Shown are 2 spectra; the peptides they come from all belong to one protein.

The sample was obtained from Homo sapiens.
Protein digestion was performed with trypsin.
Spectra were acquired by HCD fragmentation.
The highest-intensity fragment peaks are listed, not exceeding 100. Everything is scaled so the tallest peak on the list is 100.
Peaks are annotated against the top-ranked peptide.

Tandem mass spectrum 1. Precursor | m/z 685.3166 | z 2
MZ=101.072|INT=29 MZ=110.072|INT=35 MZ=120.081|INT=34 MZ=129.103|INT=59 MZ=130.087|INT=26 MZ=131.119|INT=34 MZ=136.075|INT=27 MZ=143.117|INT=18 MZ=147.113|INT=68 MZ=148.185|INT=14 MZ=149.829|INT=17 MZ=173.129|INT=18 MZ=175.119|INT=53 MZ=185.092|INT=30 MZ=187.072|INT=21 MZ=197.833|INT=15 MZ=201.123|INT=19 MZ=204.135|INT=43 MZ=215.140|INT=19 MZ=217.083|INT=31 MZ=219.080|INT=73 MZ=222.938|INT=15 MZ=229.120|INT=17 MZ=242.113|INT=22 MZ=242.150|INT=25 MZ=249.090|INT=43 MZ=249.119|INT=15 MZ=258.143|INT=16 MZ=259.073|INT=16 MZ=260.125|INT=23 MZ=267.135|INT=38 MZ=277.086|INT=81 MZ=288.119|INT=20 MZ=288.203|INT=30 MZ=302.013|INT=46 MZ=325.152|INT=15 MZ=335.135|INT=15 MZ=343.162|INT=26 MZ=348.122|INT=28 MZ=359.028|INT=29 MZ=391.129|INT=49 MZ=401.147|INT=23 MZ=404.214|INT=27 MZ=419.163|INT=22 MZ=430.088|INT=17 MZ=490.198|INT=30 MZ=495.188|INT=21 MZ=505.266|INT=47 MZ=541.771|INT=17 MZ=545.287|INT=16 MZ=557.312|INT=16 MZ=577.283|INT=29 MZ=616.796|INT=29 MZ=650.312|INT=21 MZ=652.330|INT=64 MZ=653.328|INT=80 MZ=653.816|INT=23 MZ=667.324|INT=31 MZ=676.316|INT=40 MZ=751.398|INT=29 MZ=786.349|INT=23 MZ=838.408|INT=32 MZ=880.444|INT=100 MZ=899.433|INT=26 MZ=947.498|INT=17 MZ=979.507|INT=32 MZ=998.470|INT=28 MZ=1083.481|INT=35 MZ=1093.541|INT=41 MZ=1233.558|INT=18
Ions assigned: y1 at 147.113, y2 at 204.135, y4 at 404.214, y5 at 505.266, y6 at 652.330, y7 at 751.398, y8 at 880.444, y9 at 979.507, b2 at 277.086, b3 at 391.129, b4 at 490.198, y1-H2O at 129.103, y1-NH3 at 130.087, b2-H2O at 259.073, a2 at 249.090, p-H2O(2+) at 676.316, internal-ENV-H2O at 325.152, internal-ENV at 343.162, immonium F at 120.081
Hits:
  M(+15.99)ENVEVFTAEGK - high, 99%

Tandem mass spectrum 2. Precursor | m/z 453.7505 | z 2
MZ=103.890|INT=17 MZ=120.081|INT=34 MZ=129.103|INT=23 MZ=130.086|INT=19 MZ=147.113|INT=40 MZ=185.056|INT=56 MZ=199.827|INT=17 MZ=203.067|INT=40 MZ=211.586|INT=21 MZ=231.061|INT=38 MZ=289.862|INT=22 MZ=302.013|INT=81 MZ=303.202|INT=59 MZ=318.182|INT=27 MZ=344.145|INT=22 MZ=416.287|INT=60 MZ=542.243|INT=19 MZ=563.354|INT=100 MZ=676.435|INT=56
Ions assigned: y1 at 147.113, y3 at 303.202, y4 at 416.287, y5 at 563.354, y6 at 676.435, b2 at 231.061, b3 at 344.145, y1-H2O at 129.103, y1-NH3 at 130.086, a2 at 203.067, internal-FLG at 318.182, immonium F at 120.081
Hits:
  DDLFLGVK - high, 99%

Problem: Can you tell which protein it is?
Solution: Histone-lysine N-methyltransferase SMYD1 (SMYD1, Q8NB12).

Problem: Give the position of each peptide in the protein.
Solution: MENVEVFTAEGK (6-17), DDLFLGVK (285-292).

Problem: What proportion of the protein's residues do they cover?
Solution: covered=20; length=490 residues; coverage=4%